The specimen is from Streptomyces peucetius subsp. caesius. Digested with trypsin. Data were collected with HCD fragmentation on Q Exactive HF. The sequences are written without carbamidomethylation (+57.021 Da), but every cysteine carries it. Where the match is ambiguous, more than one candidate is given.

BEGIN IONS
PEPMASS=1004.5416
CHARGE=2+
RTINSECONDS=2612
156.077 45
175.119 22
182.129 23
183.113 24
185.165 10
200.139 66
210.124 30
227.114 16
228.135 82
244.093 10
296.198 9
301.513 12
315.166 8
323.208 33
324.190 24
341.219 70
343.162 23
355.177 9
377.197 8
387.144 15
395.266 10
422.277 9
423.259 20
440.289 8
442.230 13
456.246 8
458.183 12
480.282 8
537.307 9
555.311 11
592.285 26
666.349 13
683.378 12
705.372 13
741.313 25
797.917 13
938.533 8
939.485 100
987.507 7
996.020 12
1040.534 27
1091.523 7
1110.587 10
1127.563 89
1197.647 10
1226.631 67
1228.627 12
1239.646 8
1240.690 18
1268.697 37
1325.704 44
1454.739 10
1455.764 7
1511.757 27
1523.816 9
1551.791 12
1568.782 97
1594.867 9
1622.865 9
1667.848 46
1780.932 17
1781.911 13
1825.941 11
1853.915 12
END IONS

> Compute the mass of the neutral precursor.
2007.069 Da, from (m/z − 1.00728) × 2.

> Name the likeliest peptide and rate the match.
QVIVGGEVVSTPHLSQAMR (confidence 0.99)

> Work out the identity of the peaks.
175.119 (y1), 200.139 (a2), 210.124 (b2-H2O), 228.135 (b2), 244.093 (int GGE), 323.208 (b3-H2O), 324.190 (b3-NH3), 341.219 (b3), 343.162 (int VGGE), 377.197 (y3), 422.277 (b4-H2O), 423.259 (b4-NH3), 440.289 (b4), 480.282 (b5-NH3), 537.307 (b6-NH3), 592.285 (y5), 666.349 (b7-NH3), 683.378 (b7), 705.372 (y6), 939.485 (y8), 996.020 (prec-NH3++), 1040.534 (y9), 1127.563 (y10), 1226.631 (y11), 1325.704 (y12), 1454.739 (y13), 1511.757 (y14), 1568.782 (y15), 1667.848 (y16), 1780.932 (y17)

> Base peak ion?
m/z 939.485 is identified as y8, representing the last 8 residues (PHLSQAMR), charge 1+.

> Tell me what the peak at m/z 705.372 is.
m/z 705.372 corresponds to y6, i.e. the last 6 residues (LSQAMR), charge 1+.

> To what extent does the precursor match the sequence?
Theory gives m/z 1004.5358; the error is then +5.7 ppm.

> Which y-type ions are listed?
y1, y3, y5, y6, y8, y9, y10, y11, y12, y13, y14, y15, y16 and y17.